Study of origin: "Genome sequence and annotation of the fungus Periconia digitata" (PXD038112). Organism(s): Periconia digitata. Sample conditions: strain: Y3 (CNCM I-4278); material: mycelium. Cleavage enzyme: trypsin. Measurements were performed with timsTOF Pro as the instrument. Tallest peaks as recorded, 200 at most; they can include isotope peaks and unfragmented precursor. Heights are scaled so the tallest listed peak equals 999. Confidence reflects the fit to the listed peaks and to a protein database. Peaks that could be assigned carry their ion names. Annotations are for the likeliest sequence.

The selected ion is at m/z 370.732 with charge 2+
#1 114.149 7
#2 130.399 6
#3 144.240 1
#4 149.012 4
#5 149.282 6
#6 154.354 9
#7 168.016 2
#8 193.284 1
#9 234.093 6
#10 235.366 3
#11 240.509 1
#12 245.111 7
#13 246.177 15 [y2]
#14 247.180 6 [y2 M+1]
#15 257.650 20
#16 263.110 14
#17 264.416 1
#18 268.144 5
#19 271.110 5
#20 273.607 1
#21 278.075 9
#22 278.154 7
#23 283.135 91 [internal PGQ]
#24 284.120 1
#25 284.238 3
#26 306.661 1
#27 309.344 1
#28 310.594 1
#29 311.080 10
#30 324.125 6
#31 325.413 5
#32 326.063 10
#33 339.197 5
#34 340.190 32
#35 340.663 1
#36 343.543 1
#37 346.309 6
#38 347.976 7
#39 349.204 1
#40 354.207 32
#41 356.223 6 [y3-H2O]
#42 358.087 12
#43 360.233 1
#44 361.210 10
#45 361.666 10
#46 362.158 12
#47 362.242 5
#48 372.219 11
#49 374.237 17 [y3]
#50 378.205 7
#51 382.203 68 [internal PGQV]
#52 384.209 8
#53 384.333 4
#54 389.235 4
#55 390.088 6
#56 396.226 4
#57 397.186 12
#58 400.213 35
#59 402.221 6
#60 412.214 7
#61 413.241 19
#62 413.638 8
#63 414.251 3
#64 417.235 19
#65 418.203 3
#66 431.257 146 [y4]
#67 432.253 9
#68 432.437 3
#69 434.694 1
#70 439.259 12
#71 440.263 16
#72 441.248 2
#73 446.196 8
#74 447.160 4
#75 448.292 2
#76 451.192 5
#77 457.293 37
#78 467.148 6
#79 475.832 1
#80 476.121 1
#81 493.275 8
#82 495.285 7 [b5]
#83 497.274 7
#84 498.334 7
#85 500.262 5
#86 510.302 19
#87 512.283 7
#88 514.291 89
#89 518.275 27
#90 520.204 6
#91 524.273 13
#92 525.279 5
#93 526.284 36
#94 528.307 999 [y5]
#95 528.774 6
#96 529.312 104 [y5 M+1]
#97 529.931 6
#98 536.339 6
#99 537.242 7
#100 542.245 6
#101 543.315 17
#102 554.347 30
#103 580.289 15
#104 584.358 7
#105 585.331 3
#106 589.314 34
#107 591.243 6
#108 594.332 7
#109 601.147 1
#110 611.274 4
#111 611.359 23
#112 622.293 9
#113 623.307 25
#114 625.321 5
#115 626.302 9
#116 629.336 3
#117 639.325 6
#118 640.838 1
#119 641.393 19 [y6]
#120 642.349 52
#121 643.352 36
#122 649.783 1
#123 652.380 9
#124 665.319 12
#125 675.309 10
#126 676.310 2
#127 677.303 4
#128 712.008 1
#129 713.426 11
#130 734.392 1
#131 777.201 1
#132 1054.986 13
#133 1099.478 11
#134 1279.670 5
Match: VLPGQVK
Confidence in the match: 0.99
Mods: none
Molecular formula: C34H61N9O9
Theoretical neutral mass: 739.4592 Da
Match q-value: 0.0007
Protein's organism: Periconia digitata
Order not fixed by the main ion series: V6-K7